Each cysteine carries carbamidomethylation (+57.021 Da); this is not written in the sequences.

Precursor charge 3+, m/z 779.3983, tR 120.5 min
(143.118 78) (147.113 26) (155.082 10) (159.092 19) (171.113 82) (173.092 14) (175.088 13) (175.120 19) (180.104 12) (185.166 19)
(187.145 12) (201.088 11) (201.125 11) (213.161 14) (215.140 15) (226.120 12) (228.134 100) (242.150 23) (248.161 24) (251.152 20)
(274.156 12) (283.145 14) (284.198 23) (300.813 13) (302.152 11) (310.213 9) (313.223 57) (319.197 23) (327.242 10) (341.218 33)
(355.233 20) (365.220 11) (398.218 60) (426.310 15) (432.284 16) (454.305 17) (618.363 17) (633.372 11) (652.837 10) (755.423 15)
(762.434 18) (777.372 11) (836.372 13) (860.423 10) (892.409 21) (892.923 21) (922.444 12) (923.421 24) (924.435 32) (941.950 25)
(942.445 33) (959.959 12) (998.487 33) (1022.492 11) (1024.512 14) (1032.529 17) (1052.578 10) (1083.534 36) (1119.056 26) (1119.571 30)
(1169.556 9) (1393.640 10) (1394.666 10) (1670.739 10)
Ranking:
1) VAGLLVLNYSHDYNHWLATK, carrying a sodium ion in place of a proton (+21.982 Da) at an undetermined site (0.90)
Protein match: Carbamoyl-phosphate synthase [ammonia], mitochondrial (Cps1, P07756) | Residues: 128-147 | Protein's organism: Rattus norvegicus | Observed mass: 2335.173 Da
Peak annotations: y1 147.11; y2 248.16; y3 319.20; y4 432.28; y5 618.36; y6 755.42; y8 1032.53; y9 1169.56; y11 1393.64; y13 1670.74; y14++ 892.41; y15++ 941.95; y16++ 998.49; y18++ 1083.53; y19++ 1119.06; b2 171.11; b3 228.13; b4 341.22; b5 454.31; b12++ 652.84; a2 143.12; a4 313.22; a5 426.31; int(AT-H2O) 155.08; int(AT) 173.09; int(LV-CO) 185.17; int(LV) 213.16; int(AGL) 242.15; int(GLL) 284.20; int(AGLL) 355.23; imm. W 159.09; y15++ isotope 942.45

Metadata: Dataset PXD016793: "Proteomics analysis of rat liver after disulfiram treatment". The sample analysed here came from Rattus norvegicus. Sample details: strain: Sprague-Dawley; material: liver; treatment: none (standard diet alone); dose: 0 mg/kg body weight; medium: standard diet; time: 12 weeks. Proteins were subjected to digestion with trypsin. The spectra come from Q Exactive, and fragmentation was by HCD.